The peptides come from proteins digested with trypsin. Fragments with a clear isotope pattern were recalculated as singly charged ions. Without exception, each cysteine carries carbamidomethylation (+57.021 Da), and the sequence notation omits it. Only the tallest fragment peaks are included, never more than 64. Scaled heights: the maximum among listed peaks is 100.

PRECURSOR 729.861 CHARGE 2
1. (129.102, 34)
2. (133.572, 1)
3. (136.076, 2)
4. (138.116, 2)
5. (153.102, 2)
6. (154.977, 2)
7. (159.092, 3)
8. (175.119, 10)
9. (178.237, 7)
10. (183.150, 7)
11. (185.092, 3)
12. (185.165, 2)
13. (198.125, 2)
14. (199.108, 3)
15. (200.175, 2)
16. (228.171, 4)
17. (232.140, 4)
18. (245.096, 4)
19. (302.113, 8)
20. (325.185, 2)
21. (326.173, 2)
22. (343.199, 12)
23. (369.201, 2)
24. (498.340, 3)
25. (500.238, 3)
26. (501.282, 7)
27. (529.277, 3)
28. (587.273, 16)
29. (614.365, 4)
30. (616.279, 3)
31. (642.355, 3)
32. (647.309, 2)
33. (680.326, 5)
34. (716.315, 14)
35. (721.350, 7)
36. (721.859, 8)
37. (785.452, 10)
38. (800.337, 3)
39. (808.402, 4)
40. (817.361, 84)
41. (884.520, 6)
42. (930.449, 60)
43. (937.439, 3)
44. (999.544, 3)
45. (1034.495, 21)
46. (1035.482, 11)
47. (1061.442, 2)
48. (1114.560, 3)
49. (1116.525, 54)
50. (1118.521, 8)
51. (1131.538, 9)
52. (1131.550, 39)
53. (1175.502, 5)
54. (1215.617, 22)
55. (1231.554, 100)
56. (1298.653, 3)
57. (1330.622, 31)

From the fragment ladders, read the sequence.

For precursor m/z 729.861 and charge 2+: neutral mass 1457.707 Da.

y ions: C-terminus first, starting mass water plus a proton (19.018):
y1 175.119: +156.101 = R
y2 232.140: +57.021 = G
y3 369.201: +137.061 = H
y4 500.238: +131.037 = M
y5 587.273: +87.035 = S
y6 716.315: +129.042 = E
y7 817.361: +101.046 = T
y8 930.449: +113.088 = L/I
y9 1116.525: +186.076 = W
y10 1231.554: +115.029 = D
y11 1330.622: +99.068 = V
From: last y ion; to: whole peptide (MH+); difference: 128.09 = K

b series | from N-terminus | start H+ (1.007):
b2 228.171: +227.164 = a mass that would fit K + V
b3 343.199: +115.028 = D
b4 529.277: +186.078 = W
b5 642.355: +113.078 = L/I

Match: KVDWLTESMHGR, calculated mass 1457.709 Da. Telling L from I takes more than these masses.

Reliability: very strong
Peak identities: imm W (159.092), y1 (175.119), a2 (200.175), b2 (228.171), y2 (232.140), internal-DW (302.113), b3-18 (325.185), b3-17 (326.173), b3 (343.199), y3 (369.201), y4 (500.238), a4 (501.282), b4 (529.277), y5 (587.273), a5 (614.365), y10^2 (616.279), b5 (642.355), y6 (716.315), precursor-17^2 (721.350), y7-17 (800.337), y7 (817.361), y8 (930.449), y9 (1116.525), y10 (1231.554), y11 (1330.622)